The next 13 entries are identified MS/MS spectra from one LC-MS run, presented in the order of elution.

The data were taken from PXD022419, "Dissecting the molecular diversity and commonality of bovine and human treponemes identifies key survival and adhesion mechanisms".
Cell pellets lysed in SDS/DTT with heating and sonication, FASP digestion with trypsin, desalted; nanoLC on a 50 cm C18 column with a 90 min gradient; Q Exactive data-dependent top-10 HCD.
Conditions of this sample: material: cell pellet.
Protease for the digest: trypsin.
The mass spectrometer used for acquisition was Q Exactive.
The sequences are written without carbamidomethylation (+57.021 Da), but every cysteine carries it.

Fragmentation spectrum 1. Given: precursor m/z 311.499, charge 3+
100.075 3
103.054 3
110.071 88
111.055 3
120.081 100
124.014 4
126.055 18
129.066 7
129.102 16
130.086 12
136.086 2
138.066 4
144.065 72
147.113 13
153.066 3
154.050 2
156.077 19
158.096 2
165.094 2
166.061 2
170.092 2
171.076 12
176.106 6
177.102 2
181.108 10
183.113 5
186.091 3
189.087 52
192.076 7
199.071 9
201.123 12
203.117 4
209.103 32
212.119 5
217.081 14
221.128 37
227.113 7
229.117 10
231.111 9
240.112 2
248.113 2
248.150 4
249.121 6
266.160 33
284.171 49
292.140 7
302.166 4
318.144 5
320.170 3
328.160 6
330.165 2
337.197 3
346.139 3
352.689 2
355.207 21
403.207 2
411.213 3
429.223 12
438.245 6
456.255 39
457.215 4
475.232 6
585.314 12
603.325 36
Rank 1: IDTFTAHK
Estimated probability: 99%
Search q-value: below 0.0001
Precursor neutral mass: 931.475 Da
Ions assigned: 110.07 [Imm-H], 120.08 [Imm-F], 129.10 [y1-H2O], 130.09 [y1-NH3], 147.11 [y1], 181.11 [internal AH-CO], 189.09 [internal DT-CO], 199.07 [internal DT-H2O], 201.12 [a2], 209.10 [internal AH], 217.08 [internal DT], 221.13 [internal TF-CO], 229.12 [b2], 231.11 [internal TF-H2O], 249.12 [internal TF], 266.16 [y2-H2O], 284.17 [y2], 302.17 [y5²⁺], 330.17 [b3], 337.20 [y3-H2O], 352.69 [y6²⁺], 355.21 [y3], 438.25 [y4-H2O], 456.26 [y4], 585.31 [y5-H2O], 603.33 [y5]

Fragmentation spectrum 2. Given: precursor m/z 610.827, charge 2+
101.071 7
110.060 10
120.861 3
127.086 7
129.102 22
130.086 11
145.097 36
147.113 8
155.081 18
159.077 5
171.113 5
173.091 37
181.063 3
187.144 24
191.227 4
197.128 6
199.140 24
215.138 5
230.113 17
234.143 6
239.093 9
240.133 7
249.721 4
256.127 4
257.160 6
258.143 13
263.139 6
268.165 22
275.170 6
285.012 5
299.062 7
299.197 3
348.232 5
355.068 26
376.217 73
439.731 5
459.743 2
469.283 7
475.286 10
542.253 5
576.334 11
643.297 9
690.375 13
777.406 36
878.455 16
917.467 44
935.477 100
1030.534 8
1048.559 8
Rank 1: ATLGTSNTVTQK
Estimated probability: 99%
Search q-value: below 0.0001
Precursor neutral mass: 1219.639 Da
Ions assigned: 101.07 [Imm-Q], 129.10 [y1-H2O], 130.09 [y1-NH3], 145.10 [a2], 147.11 [y1], 155.08 [b2-H2O], 159.08 [internal GT], 171.11 [internal LG], 173.09 [b2], 187.14 [internal TL-CO], 197.13 [internal TL-H2O], 215.14 [internal TL], 230.11 [internal TQ], 257.16 [y2-H2O], 258.14 [y2-NH3], 268.17 [b3-H2O], 275.17 [y2], 376.22 [y3], 439.73 [y8²⁺], 475.29 [y4], 576.33 [y5], 690.38 [y6], 777.41 [y7], 878.46 [y8], 917.47 [y9-H2O], 935.48 [y9], 1048.56 [y10]

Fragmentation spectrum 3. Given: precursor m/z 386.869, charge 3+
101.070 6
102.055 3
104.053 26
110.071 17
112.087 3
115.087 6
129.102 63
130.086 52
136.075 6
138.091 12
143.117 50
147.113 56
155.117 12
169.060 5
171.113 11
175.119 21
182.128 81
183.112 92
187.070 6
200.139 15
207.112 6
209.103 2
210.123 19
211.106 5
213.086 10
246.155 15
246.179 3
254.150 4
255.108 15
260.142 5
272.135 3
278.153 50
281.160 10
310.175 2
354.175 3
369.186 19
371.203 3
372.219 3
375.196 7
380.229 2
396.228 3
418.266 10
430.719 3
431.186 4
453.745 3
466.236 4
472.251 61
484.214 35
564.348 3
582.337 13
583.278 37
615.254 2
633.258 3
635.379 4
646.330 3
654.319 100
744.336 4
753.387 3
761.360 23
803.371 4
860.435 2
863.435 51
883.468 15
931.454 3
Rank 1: QVAVDRPDMK
Estimated probability: 99%
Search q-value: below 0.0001
Precursor neutral mass: 1157.585 Da
Ions assigned: 101.07 [a1], 104.05 [Imm-M], 112.09 [Imm-R-NH3], 129.10 [y1-H2O], 130.09 [y1-NH3], 147.11 [y1], 200.14 [a2], 210.12 [b2-H2O], 211.11 [b2-NH3], 260.14 [y2-H2O], 278.15 [y2], 281.16 [b3-H2O], 369.19 [internal DRP], 371.20 [internal VDR], 375.20 [b7-NH3²⁺], 380.23 [b4-H2O], 430.72 [y7²⁺], 466.24 [y8²⁺], 484.21 [internal DRPD], 646.33 [y5], 744.34 [y6-NH3], 761.36 [y6], 860.44 [y7], 863.44 [b8-H2O], 931.45 [y8]

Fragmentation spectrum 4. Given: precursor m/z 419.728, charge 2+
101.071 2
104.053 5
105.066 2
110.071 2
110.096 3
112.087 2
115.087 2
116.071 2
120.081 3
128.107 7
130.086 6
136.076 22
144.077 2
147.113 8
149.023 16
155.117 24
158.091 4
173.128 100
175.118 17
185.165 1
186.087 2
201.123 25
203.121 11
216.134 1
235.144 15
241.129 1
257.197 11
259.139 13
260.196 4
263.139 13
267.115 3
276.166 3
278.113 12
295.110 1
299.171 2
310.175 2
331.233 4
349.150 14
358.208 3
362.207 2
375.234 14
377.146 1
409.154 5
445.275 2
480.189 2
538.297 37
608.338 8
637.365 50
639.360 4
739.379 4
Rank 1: VMYNALK
Estimated probability: 90%
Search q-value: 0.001
Precursor neutral mass: 837.441 Da
Ions assigned: 104.05 [Imm-M], 130.09 [y1-NH3], 136.08 [Imm-Y], 147.11 [y1], 203.12 [a2], 260.20 [y2], 331.23 [y3], 445.28 [y4], 608.34 [y5], 739.38 [y6]

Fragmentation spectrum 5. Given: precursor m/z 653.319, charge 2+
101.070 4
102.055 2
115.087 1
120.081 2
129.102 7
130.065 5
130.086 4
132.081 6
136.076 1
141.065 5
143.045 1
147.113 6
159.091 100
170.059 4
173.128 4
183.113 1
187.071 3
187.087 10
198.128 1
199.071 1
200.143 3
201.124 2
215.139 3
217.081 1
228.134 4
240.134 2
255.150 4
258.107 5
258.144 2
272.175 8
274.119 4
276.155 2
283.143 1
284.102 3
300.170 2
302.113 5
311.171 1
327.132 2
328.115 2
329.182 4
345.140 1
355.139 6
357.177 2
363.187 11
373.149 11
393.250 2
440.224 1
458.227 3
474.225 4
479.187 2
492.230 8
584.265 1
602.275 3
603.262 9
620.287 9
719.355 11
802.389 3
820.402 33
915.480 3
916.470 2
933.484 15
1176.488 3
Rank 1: ADWLTVQESEK
Estimated probability: 99%
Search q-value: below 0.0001
Precursor neutral mass: 1304.623 Da
Ions assigned: 101.07 [Imm-Q], 102.06 [Imm-E], 129.10 [y1-H2O], 130.09 [y1-NH3], 147.11 [y1], 159.09 [Imm-W], 173.13 [internal TV-CO], 183.11 [internal TV-H2O], 187.07 [b2], 199.07 [internal ES-H2O], 201.12 [internal TV], 215.14 [internal LT], 217.08 [internal ES], 228.13 [internal VQ], 258.11 [internal QE], 258.14 [y2-H2O], 272.18 [internal WL-CO], 274.12 [internal DW-CO], 276.16 [y2], 300.17 [internal WL], 302.11 [internal DW], 311.17 [internal TVQ-H2O], 327.13 [internal QES-H2O], 329.18 [internal TVQ], 345.14 [internal QES], 355.14 [b3-H2O], 357.18 [internal VQE], 363.19 [y3], 373.15 [b3], 458.23 [internal TVQE], 492.23 [y4], 602.28 [y5-H2O], 603.26 [y5-NH3], 620.29 [y5], 719.36 [y6], 802.39 [y7-H2O], 820.40 [y7], 915.48 [y8-H2O], 933.48 [y8]

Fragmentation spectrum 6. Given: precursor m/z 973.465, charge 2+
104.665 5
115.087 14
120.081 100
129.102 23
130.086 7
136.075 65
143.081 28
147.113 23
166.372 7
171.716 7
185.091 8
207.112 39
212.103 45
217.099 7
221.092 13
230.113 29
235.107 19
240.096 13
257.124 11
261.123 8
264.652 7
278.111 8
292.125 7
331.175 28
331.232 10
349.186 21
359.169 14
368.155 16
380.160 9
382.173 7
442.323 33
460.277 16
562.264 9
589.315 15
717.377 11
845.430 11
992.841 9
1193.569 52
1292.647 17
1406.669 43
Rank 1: AASFYGGVGYQQQEEALK
Estimated probability: 99%
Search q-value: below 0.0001
Precursor neutral mass: 1944.915 Da
Ions assigned: 115.09 [a2], 120.08 [Imm-F], 129.10 [y1-H2O], 130.09 [y1-NH3], 136.08 [Imm-Y], 143.08 [b2], 147.11 [y1], 207.11 [internal SF-CO], 212.10 [b3-H2O], 221.09 [internal YG], 230.11 [b3], 235.11 [internal SF], 257.12 [internal QQ], 278.11 [internal YGG], 331.23 [y3], 359.17 [b4-H2O], 460.28 [y4], 589.32 [y5], 717.38 [y6], 845.43 [y7], 1193.57 [y10], 1292.65 [y11], 1406.67 [y13]

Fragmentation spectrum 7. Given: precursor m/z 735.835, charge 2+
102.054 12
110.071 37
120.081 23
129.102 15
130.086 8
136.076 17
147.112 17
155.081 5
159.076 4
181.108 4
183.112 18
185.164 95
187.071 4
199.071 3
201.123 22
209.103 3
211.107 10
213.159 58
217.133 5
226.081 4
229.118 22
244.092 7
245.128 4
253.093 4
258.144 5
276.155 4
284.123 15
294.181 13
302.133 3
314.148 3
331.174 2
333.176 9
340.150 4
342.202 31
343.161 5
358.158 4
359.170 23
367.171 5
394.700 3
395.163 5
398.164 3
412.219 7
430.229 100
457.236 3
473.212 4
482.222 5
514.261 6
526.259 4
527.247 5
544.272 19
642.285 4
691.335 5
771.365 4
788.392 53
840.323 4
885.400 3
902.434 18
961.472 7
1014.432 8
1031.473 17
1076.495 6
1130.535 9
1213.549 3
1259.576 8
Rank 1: DAAHDGGSFVGYFK
Estimated probability: 99%
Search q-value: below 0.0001
Precursor neutral mass: 1469.655 Da
Ions assigned: 110.07 [Imm-H], 120.08 [Imm-F], 129.10 [y1-H2O], 130.09 [y1-NH3], 136.08 [Imm-Y], 147.11 [y1], 159.08 [a2], 187.07 [b2], 294.18 [y2], 367.17 [a4], 395.16 [b4], 457.24 [y3], 514.26 [y4], 840.32 [b9-H2O], 961.47 [y9], 1014.43 [b11], 1076.50 [y10], 1213.55 [y11]
Probably co-isolated: LVEVENPFNPGEK [z=2] - 213.16 [b2], 276.16 [y2], 333.18 [y3], 342.20 [b3], 430.23 [y4], 544.27 [y5], 691.34 [y6], 788.39 [y7], 902.43 [y8], 1031.47 [y9], 1130.54 [y10], 1259.58 [y11]

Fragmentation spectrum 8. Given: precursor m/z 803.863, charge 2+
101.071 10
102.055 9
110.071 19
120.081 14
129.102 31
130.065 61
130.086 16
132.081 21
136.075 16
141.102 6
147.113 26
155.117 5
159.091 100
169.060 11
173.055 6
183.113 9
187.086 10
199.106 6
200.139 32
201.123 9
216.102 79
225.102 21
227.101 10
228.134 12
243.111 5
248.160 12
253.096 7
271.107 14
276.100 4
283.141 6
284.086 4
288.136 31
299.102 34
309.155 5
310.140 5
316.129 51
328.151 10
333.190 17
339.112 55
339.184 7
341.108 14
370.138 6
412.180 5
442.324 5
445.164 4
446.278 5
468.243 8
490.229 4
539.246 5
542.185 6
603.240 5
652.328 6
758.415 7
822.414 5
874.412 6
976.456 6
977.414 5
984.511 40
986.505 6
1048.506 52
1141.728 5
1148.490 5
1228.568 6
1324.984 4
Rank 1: WEAGDPETM(+15.99)QLWK
Estimated probability: 99%
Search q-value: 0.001
Precursor neutral mass: 1605.711 Da
Ions assigned: 101.07 [Imm-Q], 102.06 [Imm-E], 129.10 [y1-H2O], 130.09 [y1-NH3], 147.11 [y1], 159.09 [Imm-W], 288.14 [a2], 310.14 [internal PET-H2O], 316.13 [b2], 328.15 [internal PET], 333.19 [y2], 446.28 [y3], 490.23 [internal TM(+15.99)QL], 603.24 [internal PETM(+15.99)Q], 758.42 [y6-CH4SO], 822.41 [y6], 984.51 [y8-CH4SO], 1048.51 [y8]

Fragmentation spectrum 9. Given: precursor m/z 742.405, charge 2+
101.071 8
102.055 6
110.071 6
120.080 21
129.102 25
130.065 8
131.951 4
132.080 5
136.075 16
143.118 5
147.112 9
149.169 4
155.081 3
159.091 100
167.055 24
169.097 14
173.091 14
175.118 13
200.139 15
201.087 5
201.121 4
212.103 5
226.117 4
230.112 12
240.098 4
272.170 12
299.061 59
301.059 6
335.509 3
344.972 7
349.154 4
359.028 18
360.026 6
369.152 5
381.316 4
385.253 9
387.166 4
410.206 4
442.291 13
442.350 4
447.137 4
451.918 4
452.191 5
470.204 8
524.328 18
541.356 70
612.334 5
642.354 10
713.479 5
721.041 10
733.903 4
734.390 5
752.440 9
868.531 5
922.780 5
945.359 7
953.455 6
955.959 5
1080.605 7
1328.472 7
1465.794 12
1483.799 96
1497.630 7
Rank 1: EAWTQVIDLRPR
Estimated probability: 98%
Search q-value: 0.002
Precursor neutral mass: 1482.795 Da
Ions assigned: 101.07 [Imm-Q], 102.06 [a1], 159.09 [Imm-W], 173.09 [a2], 175.12 [y1], 201.09 [b2], 272.17 [y2], 369.15 [b3-H2O], 387.17 [b3], 470.20 [b4-H2O], 524.33 [y4-NH3], 541.36 [y4], 642.35 [y10²⁺], 733.90 [precursor-NH3²⁺], 752.44 [y6-NH3], 868.53 [y7], 1080.61 [y9-NH3], 1483.80 [precursor]

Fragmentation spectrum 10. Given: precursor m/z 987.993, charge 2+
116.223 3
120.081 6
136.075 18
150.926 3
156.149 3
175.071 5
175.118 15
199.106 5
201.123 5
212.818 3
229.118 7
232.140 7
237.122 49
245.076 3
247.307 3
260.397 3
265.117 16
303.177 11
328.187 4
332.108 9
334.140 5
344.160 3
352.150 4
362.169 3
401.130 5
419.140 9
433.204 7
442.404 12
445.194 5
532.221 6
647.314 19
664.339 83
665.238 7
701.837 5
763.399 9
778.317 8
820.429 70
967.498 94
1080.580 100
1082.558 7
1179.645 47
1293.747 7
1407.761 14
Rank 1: TYSSEDLVIFGVPTYAGR
Estimated probability: 99%
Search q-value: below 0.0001
Precursor neutral mass: 1973.971 Da
Ions assigned: 120.08 [Imm-F], 136.08 [Imm-Y], 175.07 [internal SS], 175.12 [y1], 199.11 [internal PT], 201.12 [internal DL-CO], 229.12 [internal DL], 232.14 [y2], 237.12 [a2], 245.08 [internal ED], 265.12 [b2], 303.18 [y3], 328.19 [internal DLV], 332.11 [internal SED], 334.14 [b3-H2O], 344.16 [internal PTY-H2O], 352.15 [b3], 362.17 [internal PTY], 419.14 [internal SSED], 433.20 [internal PTYA], 445.19 [internal SEDL], 647.31 [y6-NH3], 664.34 [y6], 665.24 [b6-H2O], 763.40 [y7], 778.32 [b7-H2O], 820.43 [y8], 967.50 [y9], 1080.58 [y10], 1179.65 [y11], 1407.76 [y13]

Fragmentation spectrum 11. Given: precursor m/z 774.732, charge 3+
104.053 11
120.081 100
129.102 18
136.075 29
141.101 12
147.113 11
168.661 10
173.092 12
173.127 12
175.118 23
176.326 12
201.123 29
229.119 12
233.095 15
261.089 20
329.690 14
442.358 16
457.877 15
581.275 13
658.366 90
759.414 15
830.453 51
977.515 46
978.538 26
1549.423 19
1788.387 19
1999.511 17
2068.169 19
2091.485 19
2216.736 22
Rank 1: EMLATAVGSGTVEVFATPAMIAR
Estimated probability: 90%
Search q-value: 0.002
Precursor neutral mass: 2321.174 Da
Ions assigned: 104.05 [Imm-M], 120.08 [Imm-F], 173.09 [internal AT], 173.13 [internal TV-CO], 175.12 [y1], 201.12 [internal TV], 229.12 [internal VE], 233.10 [a2], 261.09 [b2], 329.69 [y6²⁺], 658.37 [y6], 759.41 [y7], 830.45 [y8], 977.52 [y9]

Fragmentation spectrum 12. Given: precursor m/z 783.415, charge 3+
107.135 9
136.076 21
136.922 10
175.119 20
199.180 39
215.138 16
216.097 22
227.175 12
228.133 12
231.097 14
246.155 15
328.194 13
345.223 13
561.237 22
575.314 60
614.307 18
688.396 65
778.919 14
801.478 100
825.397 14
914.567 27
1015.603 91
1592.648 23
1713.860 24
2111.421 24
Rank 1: VSM(+15.99)DTDKIAENITILLTEIGR
Estimated probability: 90%
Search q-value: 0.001
Precursor neutral mass: 2347.223 Da
Ions assigned: 175.12 [y1], 199.18 [internal IL-CO], 215.14 [internal IT], 227.18 [internal IL], 228.13 [internal NI], 231.10 [internal TE], 328.19 [y3-NH3], 345.22 [y3], 575.31 [y5], 688.40 [y6], 801.48 [y7], 914.57 [y8], 1015.60 [y9]

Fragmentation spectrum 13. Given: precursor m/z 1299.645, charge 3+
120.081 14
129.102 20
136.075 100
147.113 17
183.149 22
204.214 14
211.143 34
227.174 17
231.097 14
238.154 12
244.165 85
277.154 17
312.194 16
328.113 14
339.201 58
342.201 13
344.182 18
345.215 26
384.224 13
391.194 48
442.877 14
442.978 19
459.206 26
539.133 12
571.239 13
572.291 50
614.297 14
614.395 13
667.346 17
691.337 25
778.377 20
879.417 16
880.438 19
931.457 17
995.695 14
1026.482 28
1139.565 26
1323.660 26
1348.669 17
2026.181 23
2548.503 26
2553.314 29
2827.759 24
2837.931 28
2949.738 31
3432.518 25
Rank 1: YIYNLEAEPLTTYFPLQETDTAAILFTSGTMGTPK
Estimated probability: 90%
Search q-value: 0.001
Precursor neutral mass: 3895.913 Da
Ions assigned: 120.08 [Imm-F], 129.10 [y1-H2O], 136.08 [Imm-Y], 147.11 [y1], 244.17 [y2], 277.15 [b2], 312.19 [internal PLT], 339.20 [internal PLQ], 345.22 [y3], 384.22 [y4-H2O], 391.19 [internal IYN], 667.35 [b5], 691.34 [y7], 778.38 [y8], 879.42 [y9], 1026.48 [y10], 1139.57 [y11]